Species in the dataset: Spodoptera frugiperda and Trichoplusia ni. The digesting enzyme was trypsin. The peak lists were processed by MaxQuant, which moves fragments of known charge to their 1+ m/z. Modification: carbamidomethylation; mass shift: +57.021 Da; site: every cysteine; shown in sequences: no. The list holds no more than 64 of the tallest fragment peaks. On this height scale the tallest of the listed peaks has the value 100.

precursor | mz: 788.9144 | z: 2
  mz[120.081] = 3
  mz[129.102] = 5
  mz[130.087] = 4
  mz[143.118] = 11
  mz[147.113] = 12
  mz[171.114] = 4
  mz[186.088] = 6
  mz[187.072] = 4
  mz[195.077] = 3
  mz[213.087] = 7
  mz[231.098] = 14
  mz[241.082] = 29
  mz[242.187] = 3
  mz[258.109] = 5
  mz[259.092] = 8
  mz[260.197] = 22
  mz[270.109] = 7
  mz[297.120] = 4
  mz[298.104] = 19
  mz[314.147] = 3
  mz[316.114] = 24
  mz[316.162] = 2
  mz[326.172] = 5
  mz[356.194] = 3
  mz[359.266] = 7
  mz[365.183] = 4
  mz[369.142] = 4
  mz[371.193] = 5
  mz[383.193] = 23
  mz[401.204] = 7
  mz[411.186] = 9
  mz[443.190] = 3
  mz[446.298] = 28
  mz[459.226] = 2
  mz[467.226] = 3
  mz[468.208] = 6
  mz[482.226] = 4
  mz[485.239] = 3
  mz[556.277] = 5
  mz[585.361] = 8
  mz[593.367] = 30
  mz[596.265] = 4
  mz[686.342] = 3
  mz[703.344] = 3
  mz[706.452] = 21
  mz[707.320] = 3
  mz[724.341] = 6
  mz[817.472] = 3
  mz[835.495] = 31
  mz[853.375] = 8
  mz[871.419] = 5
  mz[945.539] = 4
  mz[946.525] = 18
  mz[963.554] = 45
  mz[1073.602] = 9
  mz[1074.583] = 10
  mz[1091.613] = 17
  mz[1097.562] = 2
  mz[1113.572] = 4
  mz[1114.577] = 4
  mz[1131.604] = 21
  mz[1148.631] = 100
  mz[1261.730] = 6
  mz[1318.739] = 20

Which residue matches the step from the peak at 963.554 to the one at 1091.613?
A gap of 128.059 fits glutamine (Q), residue mass 128.059.

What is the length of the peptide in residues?
14 amino acid residues.

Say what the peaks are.
120.081 [F immonium] | 129.102 [y1-H2O] | 130.087 [y1-NH3] | 143.118 [internal GL-CO] | 147.113 [y1] | 171.114 [internal GL] | 186.088 [internal GQ] | 187.072 [internal EG] | 231.098 [a2] | 241.082 [b2-H2O] | 242.187 [y2-H2O] | 258.109 [internal QE] | 259.092 [b2] | 260.197 [y2] | 298.104 [b3-H2O] | 314.147 [internal GQQ] | 316.114 [b3] | 356.194 [internal GLGQ] | 359.266 [y3] | 371.193 [internal QEL] | 411.186 [b4-H2O] | 443.190 [internal GQQE] | 446.298 [y4] | 468.208 [b5-H2O] | 593.367 [y5] | 596.265 [b6-H2O] | 706.452 [y6] | 835.495 [y7] | 853.375 [b8-H2O] | 945.539 [y8-H2O] | 946.525 [y8-NH3] | 963.554 [y8] | 1073.602 [y9-H2O] | 1074.583 [y9-NH3] | 1091.613 [y9] | 1131.604 [y10-NH3] | 1148.631 [y10] | 1318.739 [y12]

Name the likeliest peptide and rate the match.
EEGLGQQELFSVLK, probability 0.99

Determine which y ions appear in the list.
y1, y2, y3, y4, y5, y6, y7, y8, y9, y10 and y12.

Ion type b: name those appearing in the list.
b2 and b3.

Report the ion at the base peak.
Identity of m/z 1148.631: y10 - the last 10 residues (GQQELFSVLK), charge 1+.